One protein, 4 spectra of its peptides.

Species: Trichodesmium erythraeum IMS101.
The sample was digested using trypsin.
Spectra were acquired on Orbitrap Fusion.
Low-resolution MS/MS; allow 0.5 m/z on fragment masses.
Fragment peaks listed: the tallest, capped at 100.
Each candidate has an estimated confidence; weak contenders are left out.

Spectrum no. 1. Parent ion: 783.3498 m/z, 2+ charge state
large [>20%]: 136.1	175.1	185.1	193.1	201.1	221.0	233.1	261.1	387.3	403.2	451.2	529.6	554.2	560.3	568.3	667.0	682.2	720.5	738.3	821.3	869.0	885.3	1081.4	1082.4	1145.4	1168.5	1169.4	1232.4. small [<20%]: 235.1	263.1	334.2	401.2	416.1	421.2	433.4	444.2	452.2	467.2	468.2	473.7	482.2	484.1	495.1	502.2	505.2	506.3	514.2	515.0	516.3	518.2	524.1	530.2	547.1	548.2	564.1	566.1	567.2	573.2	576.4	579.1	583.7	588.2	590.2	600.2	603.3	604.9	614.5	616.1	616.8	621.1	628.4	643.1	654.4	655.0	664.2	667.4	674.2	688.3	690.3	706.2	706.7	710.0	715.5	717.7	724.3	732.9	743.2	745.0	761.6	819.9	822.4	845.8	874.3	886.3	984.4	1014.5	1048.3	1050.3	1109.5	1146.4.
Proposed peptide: GYISPYFATDM[Oxidation]ER
Confidence: high, 99%
Fragment ions: Imm-Y (136.1), y1 (175.1), a2 (193.1), b2 (221.0), b3 (334.2), b4-18 (403.2), b4 (421.2), y3 (451.2), y3 iso1 (452.2), b5 (518.2), y4 (566.1), y9^2+ (573.2), y10^2+ (616.8), y5 (667.4), y6 (738.3), y7 (885.3), y7 iso1 (886.3), y8 (1048.3), y9 (1145.4), y9 iso1 (1146.4), y10 (1232.4)

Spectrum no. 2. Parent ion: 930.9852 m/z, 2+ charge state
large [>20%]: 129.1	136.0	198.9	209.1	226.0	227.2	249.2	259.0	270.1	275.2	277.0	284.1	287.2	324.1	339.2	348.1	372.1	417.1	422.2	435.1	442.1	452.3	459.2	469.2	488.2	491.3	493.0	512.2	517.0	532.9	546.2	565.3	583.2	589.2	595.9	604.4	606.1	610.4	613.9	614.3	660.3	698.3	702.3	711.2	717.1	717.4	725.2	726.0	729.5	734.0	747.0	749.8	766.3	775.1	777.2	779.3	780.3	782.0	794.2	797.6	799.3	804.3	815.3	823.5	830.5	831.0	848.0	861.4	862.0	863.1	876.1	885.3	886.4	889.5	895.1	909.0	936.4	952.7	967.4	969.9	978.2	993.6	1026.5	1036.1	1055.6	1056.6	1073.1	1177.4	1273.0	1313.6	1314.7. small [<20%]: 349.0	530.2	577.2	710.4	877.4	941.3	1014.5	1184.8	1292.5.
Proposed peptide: M[Oxidation]EASLEEPQILITDKK
Confidence: high, 99%
Fragment ions: y1-18 (129.1), a2 (249.2), b2-18 (259.0), y2 (275.2), b2 (277.0), b3 (348.1), b4-18 (417.1), b4 (435.1), y4 (491.3), b5-18 (530.2), y5 (604.4), y6 (717.4), y7 (830.5), b8-18 (885.3), b8-18 iso1 (886.4), y9 (1055.6), y9 iso1 (1056.6), y10 (1184.8), y11 (1313.6), y11 iso1 (1314.7)

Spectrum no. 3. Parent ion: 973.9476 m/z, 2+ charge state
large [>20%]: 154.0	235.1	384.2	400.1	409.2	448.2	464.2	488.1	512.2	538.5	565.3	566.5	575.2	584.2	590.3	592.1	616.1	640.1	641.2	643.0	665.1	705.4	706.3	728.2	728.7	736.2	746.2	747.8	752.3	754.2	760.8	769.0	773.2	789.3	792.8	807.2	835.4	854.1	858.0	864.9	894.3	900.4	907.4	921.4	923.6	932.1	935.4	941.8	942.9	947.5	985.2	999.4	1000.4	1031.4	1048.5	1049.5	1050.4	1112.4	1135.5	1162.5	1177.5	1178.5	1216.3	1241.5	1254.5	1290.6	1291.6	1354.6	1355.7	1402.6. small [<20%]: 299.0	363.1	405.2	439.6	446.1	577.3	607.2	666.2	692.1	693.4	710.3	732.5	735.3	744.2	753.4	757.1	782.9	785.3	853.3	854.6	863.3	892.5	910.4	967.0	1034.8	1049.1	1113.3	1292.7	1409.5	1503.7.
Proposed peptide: SM[Oxidation]QTELEITEGM[Oxidation]RFDK
Confidence: high, 99%
Fragment ions: b2 (235.1), b3 (363.1), y3 (409.2), b4-18 (446.1), b4 (464.2), y4 (565.3), b5-18 (575.2), y6-17 (752.3), y13^2+ (792.8), b7 (835.4), y8 (999.4), b9-18 (1031.4), y9 (1112.4), y9 iso1 (1113.3), b10 (1178.5), y10 (1241.5), y11 (1354.6), y11 iso1 (1355.7)

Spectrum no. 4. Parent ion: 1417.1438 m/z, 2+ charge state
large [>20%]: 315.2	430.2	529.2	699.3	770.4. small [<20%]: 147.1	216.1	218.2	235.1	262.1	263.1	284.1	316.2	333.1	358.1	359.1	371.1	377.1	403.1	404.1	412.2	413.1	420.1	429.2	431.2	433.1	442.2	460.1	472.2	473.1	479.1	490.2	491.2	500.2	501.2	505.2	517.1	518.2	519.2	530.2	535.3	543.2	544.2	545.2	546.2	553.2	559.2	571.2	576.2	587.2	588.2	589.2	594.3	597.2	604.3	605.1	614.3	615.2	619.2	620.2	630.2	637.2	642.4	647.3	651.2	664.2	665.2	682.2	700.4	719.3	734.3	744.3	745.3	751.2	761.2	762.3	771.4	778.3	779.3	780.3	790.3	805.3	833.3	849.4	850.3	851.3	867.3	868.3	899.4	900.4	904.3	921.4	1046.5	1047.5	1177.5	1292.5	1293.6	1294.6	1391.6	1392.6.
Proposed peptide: DFNTGFNAANNEFVDMFEAGIVDPAK
Confidence: high, 99%
Fragment ions: y1 (147.1), y2 (218.2), a2 (235.1), b2 (263.1), y3 (315.2), b3-18 (359.1), b3 (377.1), y4-18 (412.2), y4 (430.2), y4 iso1 (431.2), b4-18 (460.1), b5-18 (517.1), y5 (529.2), y5 iso1 (530.2), b5 (535.3), y6 (642.4), b6-18 (664.2), b6-17 (665.2), b6 (682.2), y7 (699.3), y7 iso1 (700.4), y8 (770.4), y8 iso1 (771.4), b7-18 (778.3), b7-17 (779.3), b8-18 (849.4), b8-17 (850.3), b8-17 iso1 (851.3), b8 (867.3), y9 (899.4), y9 iso1 (900.4), b9-17 (921.4), y10 (1046.5), y10 iso1 (1047.5), y11 (1177.5), y12 (1292.5), y12 iso1 (1293.6), y13 (1391.6), y13 iso1 (1392.6)

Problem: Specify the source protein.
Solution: Chaperonin GroEL 2 (groEL2, Q10WQ4).

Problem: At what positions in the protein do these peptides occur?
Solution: SMQTELEITEGMRFDK (181-196), GYISPYFATDMER (197-209), MEASLEEPQILITDKK (210-225), DFNTGFNAANNEFVDMFEAGIVDPAK (473-498).

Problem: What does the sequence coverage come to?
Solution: The peptides cover 71 of the 544 residues, i.e. 13%.